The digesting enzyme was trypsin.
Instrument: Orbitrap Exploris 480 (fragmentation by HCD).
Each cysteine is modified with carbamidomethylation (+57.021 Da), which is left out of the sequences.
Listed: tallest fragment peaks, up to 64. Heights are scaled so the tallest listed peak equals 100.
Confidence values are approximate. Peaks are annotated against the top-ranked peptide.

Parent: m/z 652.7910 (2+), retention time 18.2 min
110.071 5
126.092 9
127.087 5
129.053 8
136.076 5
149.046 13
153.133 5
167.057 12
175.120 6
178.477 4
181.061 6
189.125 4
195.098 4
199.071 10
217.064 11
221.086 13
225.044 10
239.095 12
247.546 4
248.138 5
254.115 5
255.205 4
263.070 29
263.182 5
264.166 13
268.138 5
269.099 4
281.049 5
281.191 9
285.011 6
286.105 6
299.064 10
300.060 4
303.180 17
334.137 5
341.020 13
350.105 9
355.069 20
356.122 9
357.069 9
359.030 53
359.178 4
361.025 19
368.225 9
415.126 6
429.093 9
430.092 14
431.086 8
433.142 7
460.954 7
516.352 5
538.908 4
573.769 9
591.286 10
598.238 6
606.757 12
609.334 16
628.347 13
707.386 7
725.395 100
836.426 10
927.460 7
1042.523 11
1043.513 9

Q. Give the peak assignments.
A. 153.13 (y1) | 281.19 (y2) | 368.23 (y3) | 628.35 (y5) | 725.40 (y6) | 1042.52 (y9) | 263.07 (b2) | 350.11 (b3) | 263.18 (y2-H2O) | 264.17 (y2-NH3) | 707.39 (y6-H2O) | 836.43 (y7-H2O) | 199.07 (b2-CH4SO) | 286.11 (b3-CH4SO) | 433.14 (b4-H2O) | 136.08 (imm(Y))

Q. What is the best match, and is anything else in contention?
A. M(ox)DSTEPPYSQK(+6)
Estimated probability: 99%

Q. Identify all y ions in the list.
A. y1, y2, y3, y5, y6 and y9.

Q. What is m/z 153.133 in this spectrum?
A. The identity of the m/z 153.133 peak is y1: the last residue (K), charge 1+.

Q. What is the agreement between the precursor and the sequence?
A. The theoretical value, m/z 652.7922, yields a relative error of -1.8 ppm.

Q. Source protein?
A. Elongation factor 1-alpha 1 (Eef1a1, P10126), residues 155 to 165.